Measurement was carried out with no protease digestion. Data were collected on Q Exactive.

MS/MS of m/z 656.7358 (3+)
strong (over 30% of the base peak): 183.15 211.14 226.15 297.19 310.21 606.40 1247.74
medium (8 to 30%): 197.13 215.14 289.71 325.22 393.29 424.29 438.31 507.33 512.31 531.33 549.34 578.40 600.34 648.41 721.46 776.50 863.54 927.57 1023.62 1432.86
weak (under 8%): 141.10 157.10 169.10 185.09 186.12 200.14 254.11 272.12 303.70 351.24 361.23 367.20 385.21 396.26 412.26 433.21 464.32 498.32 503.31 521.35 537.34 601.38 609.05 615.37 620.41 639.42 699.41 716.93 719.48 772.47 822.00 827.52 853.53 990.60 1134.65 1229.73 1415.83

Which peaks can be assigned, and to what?
215.14 y2, 721.46 y7, 361.23 y7²⁺, 549.34 b5, 648.41 b6, 776.50 b7, 863.54 b8, 1134.65 b11, 1247.74 b12, 1415.83 b14, 772.47 b15²⁺, 310.21 y3-H2O, 990.60 y10-H2O, 531.33 b5-H2O, 1229.73 b12-H2O, 615.37 b12-H2O²⁺, 699.41 b14-H2O²⁺, 197.13 a2, 521.35 a5, 620.41 a6, 254.11 int. SPS-H2O, 272.12 int. SPS, 297.19 int. PAK, 325.22 int. PKV, 385.21 int. PSSL, 412.26 int. VKSP, 424.29 int. PKVV, 438.31 int. IPKV, 507.33 int. PAKPL, 606.40 int. PAKPLV, 639.42 int. PKVVKS

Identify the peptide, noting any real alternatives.
(pyro)-QIPKVVKSPSSLPAKPLVP, 0.99

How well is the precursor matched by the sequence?
Calculated m/z 656.7346 implies an error of +1.8 ppm.

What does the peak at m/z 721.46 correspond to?
That peak, m/z 721.46, is y7: the last 7 residues (PAKPLVP), charge 1+.

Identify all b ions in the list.
b5, b6, b7, b8, b11, b12, b14 and b15.